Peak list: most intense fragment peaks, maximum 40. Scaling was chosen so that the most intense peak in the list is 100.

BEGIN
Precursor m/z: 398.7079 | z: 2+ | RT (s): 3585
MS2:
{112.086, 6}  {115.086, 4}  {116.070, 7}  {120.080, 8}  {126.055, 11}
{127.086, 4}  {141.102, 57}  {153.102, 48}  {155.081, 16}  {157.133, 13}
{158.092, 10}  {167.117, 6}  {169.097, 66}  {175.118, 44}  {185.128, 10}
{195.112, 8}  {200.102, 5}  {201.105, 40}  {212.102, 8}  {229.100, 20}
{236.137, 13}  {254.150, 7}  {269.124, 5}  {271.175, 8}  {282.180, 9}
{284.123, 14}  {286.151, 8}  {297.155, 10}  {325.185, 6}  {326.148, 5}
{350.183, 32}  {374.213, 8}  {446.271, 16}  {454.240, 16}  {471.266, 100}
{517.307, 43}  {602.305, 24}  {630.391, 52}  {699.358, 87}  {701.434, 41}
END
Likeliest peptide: PPMPAQR (confident, 99%)
Modifications: none | Calculated mass: 795.4061 Da | Backbone bonds with an ion: 5 of 6 | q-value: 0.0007 | Taxon: Homo sapiens | Measured neutral mass: 795.401 Da | Termini: one end was not made by the enzyme
Fragment annotation: 471.266 -> y4; 699.358 -> y6; 169.097 -> internal-PA; 141.102 -> internal-PA-CO; 175.118 -> y1; 201.105 -> internal-PM-CO; 350.183 -> y6²⁺; 602.305 -> y5; 229.100 -> internal-PM; 454.240 -> y4-NH3; 236.137 -> y4²⁺; 158.092 -> y1-NH3; 297.155 -> internal-PAQ; 286.151 -> y2-NH3; 374.213 -> y3; 195.112 -> b2; 112.086 -> Imm-R-NH3; 167.117 -> a2; 326.148 -> b3; 200.102 -> internal-AQ

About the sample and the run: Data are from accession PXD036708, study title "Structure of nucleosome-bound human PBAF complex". The analysed material came from Homo sapiens. Experimental condition: strain: Expi293F; material: purified recombinant PBAF complex bound to acetylated nucleosome; treatment: DSS cross-linking with ADP-BeF3. Digestion was done with trypsin. Acquired on Q Exactive with HCD.